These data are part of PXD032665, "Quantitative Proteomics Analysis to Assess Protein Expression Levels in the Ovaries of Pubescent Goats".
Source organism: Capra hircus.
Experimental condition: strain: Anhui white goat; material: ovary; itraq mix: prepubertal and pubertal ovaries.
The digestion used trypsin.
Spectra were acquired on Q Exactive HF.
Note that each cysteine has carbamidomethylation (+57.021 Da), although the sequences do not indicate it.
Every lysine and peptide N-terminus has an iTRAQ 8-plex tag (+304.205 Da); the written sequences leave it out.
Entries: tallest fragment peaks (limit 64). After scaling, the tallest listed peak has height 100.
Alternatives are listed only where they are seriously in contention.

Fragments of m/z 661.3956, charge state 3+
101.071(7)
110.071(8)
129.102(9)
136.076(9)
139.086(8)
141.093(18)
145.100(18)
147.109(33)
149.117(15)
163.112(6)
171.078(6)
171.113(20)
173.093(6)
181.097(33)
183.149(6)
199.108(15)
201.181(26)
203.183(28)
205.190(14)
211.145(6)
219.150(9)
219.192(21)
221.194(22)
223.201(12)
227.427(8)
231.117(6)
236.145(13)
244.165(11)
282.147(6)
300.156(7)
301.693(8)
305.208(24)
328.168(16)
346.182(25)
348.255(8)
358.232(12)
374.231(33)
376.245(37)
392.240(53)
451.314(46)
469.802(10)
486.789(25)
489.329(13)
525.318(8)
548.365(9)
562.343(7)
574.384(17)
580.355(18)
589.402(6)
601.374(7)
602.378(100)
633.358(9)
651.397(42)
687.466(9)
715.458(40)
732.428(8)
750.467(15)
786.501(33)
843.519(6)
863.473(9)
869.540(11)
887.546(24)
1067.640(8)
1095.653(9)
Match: SPLIATPTFVAEK - near certain
Mods: only the fixed ones; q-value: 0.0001; Protein's organism: Capra hircus; Stretches of unproven order: P2-L3, P7-F9
Annotation:
m/z 300.156: int TPT
m/z 305.208: intact tag
m/z 392.240: b1
m/z 451.314: y1
m/z 562.343: y2-18
m/z 574.384: a3
m/z 580.355: y2
m/z 602.378: b3
m/z 651.397: y3
m/z 687.466: a4
m/z 715.458: b4
m/z 750.467: y4
m/z 786.501: b5
m/z 869.540: b6-18
m/z 887.546: b6
m/z 1067.640: b8-18
m/z 1095.653: y7